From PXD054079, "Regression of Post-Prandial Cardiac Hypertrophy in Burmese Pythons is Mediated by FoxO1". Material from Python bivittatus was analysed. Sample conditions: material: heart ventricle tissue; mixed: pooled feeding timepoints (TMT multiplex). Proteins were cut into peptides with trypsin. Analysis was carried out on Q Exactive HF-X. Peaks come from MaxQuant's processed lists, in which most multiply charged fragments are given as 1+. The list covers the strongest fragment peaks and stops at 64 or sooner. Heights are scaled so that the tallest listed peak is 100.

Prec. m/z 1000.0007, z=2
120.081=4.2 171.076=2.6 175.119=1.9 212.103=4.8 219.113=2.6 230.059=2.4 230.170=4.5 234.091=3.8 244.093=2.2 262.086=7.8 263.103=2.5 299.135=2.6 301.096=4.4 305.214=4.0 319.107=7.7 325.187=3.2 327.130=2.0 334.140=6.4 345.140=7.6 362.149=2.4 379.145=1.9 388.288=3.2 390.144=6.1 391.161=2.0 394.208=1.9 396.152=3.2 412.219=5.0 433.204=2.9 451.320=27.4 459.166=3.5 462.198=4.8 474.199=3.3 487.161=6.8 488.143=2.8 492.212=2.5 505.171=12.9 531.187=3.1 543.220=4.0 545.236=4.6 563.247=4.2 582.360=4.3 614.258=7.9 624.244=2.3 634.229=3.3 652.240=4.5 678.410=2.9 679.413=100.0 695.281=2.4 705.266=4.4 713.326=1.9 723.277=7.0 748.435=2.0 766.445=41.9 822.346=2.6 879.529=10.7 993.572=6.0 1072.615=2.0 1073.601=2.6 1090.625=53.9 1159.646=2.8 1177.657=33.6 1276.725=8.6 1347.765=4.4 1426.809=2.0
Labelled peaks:
m/z 120.081: imm F
m/z 212.103: internal PN
m/z 219.113: internal FA
m/z 234.091: a2+
m/z 244.093: internal GAD
m/z 262.086: b2+
m/z 263.103: internal DF
m/z 299.135: internal SPN
m/z 301.096: b3-H2O+
m/z 305.214: intact tag
m/z 319.107: b3+
m/z 325.187: internal PNL
m/z 334.140: internal ADF
m/z 345.140: internal TGAD
m/z 362.149: a4+
m/z 390.144: b4+
m/z 391.161: internal GADF
m/z 412.219: internal SPNL
m/z 451.320: y1+
m/z 487.161: b5-H2O+
m/z 505.171: b5+
m/z 582.360: y2+
m/z 624.244: a6+
m/z 634.229: b6-H2O+
m/z 652.240: b6+
m/z 679.413: y3+
m/z 695.281: a7+
m/z 705.266: b7-H2O+
m/z 723.277: b7+
m/z 748.435: y4-H2O+
m/z 766.445: y4+
m/z 822.346: b8+
m/z 879.529: y5+
m/z 993.572: y6+
m/z 1072.615: y7-H2O+
m/z 1073.601: y7-NH3+
m/z 1090.625: y7+
m/z 1159.646: y8-H2O+
m/z 1177.657: y8+
m/z 1276.725: y9+
m/z 1347.765: y10+
Peptide: C[Carbamidomethyl]TGADFAVSPNLSPMK[TMTpro] (almost certain, 99%)
Mass error: -0.3 ppm
Matched intensity: 85%
Backbone bonds with an ion: 14 of 15
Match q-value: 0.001
Source protein: Succinyl-CoA:3-ketoacid-coenzyme A transferase (OXCT1, A0A9F2KWL1)
Species: Python bivittatus